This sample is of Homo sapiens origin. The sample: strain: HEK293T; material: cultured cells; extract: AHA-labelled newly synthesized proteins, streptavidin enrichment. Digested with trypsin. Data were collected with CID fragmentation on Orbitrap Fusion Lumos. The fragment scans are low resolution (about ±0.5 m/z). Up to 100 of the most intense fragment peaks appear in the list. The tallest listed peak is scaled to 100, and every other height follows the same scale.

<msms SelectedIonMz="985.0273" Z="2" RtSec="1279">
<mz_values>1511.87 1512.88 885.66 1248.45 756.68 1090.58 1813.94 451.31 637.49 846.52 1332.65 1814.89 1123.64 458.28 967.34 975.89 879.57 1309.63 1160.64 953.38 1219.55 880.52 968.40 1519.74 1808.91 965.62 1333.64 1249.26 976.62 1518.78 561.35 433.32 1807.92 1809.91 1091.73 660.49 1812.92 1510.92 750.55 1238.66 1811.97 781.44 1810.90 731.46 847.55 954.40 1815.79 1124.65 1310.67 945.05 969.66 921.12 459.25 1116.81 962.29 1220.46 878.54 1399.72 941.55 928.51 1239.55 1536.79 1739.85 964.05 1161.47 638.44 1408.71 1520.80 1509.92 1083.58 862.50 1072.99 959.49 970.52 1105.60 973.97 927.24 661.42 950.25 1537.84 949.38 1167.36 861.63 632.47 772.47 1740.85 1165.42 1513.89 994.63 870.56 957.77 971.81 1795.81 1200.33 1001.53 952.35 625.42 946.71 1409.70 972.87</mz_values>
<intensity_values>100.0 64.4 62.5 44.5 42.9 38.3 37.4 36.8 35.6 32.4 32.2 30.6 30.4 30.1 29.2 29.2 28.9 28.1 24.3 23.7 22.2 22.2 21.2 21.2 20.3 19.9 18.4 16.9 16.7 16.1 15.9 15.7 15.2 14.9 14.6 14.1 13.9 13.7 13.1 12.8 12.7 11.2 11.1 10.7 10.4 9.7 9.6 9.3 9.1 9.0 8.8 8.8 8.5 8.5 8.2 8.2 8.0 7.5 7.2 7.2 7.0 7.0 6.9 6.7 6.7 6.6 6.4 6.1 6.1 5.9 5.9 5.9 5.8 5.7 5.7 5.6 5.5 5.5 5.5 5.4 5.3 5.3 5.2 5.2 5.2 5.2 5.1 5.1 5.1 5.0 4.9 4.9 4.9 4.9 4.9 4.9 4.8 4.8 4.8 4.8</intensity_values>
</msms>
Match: (+304.21)-QQVADEDEIWK(+304.21)
Confidence: 99%
Mass error: -2.5 ppm | Explained intensity: 38% | Bonds covered: 10 of 10 | Source protein: Protein PRRC2C (PRRC2C, Q9Y520) | Protein positions: 436-446 | Protein's organism: Homo sapiens | Observed mass: 1968.040 Da | Residues whose order the peaks leave open: none
What each peak is:
b1: 433.32
y1: 451.31
b2: 561.35
a3: 632.47
y2: 637.49
y2+i: 638.44
b3: 660.49
b3+i: 661.42
b4: 731.46
y3: 750.55
b5: 846.52
b5+i: 847.55
y4-H2O: 861.63
y4-NH3: 862.50
y4: 879.57
parent-H2O(2+): 975.89
y5: 994.63
b7: 1090.58
b7+i: 1091.73
y6-H2O: 1105.60
y6: 1123.64
y6+i: 1124.65
b8: 1219.55
b8+i: 1220.46
y7: 1238.66
y7+i: 1239.55
y8: 1309.63
y8+i: 1310.67
b9: 1332.65
b9+i: 1333.64
y9: 1408.71
y9+i: 1409.70
b10: 1518.78
y10-NH3: 1519.74
y10-NH3+i: 1520.80
y10: 1536.79
y10+i: 1537.84